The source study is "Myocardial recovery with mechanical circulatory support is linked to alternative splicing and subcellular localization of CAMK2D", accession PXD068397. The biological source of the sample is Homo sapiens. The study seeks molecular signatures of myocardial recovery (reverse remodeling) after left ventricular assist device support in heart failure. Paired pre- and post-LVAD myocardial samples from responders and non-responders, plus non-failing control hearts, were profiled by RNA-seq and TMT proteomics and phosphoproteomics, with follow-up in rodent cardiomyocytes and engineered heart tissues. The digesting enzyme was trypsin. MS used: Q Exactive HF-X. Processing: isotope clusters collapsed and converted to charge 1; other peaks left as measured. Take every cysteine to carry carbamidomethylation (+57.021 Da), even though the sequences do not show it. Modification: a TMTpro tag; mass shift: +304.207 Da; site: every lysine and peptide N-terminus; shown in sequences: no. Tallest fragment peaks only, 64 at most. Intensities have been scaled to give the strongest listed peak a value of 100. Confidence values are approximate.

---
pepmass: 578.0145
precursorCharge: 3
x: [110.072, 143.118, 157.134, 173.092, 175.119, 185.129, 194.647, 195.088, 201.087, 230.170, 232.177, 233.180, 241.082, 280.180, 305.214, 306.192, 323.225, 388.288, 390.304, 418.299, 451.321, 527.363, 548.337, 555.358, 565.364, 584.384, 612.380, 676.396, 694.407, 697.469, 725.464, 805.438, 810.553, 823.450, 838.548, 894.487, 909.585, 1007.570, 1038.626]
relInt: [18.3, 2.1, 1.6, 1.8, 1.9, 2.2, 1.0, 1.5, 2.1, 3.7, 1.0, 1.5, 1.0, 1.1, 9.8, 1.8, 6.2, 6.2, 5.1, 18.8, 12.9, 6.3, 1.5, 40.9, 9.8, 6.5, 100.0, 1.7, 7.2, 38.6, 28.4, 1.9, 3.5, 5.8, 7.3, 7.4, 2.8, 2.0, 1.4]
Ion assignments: [(451.32, "y(1)+"), (565.36, "y(2)+"), (694.41, "y(3)+"), (823.45, "y(4)+"), (894.49, "y(5)+"), (1007.57, "y(6)+"), (418.30, "b(1)+"), (555.36, "b(2)+"), (612.38, "b(3)+"), (725.46, "b(4)+"), (838.55, "b(5)+"), (909.59, "b(6)+"), (1038.63, "b(7)+"), (548.34, "y(2)-NH3+"), (676.40, "y(3)-H2O+"), (805.44, "y(4)-H2O+"), (390.30, "a(1)+"), (527.36, "a(2)+"), (584.38, "a(3)+"), (697.47, "a(4)+"), (810.55, "a(5)+"), (157.13, "IA-CO internal"), (173.09, "AE-CO internal"), (185.13, "IA internal"), (195.09, "HG internal"), (201.09, "AE internal"), (110.07, "H immonium"), (305.21, "cleaved tag")]
Interpretation: IHGIIAEENK
Posterior probability: 99%
Modifications: only the fixed ones; Calculated monoisotopic mass: 1731.0176 Da; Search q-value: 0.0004; Protein's organism: Homo sapiens; Precursor neutral mass: 1731.022 Da